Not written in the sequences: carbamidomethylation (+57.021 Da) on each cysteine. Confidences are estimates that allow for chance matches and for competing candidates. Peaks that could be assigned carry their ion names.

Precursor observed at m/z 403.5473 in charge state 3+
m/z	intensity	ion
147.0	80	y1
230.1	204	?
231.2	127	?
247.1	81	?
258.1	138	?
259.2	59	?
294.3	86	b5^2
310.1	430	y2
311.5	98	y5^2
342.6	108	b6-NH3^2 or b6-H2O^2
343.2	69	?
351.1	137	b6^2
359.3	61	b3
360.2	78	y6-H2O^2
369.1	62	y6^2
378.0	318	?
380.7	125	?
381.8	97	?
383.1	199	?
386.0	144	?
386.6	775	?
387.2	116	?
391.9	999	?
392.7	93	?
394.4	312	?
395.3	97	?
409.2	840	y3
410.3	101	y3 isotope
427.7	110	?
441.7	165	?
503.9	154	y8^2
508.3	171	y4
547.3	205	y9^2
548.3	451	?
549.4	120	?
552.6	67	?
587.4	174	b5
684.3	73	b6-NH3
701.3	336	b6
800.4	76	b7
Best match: DSRLDNVVYK, firm, 99%
Mods: none | Monoisotopic mass: 1207.6197 Da | Share of listed intensity explained: 40% | Protein match: Small ribosomal subunit protein uS4 (rpsD, P21466) | Position in protein: 91-100 | Species: Bacillus subtilis | Precursor neutral mass: 1207.620 Da | Specificity: one end was not made by the enzyme

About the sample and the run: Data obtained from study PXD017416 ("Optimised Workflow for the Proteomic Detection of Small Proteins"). Origin (species): Bacillus subtilis subsp. subtilis str. 168. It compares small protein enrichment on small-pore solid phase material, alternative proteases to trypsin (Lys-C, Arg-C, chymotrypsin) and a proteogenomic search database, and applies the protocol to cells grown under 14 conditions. The enzyme used for digestion was trypsin. Acquired with CID fragmentation. Fragments were measured at unit resolution, so match them within 0.5 m/z.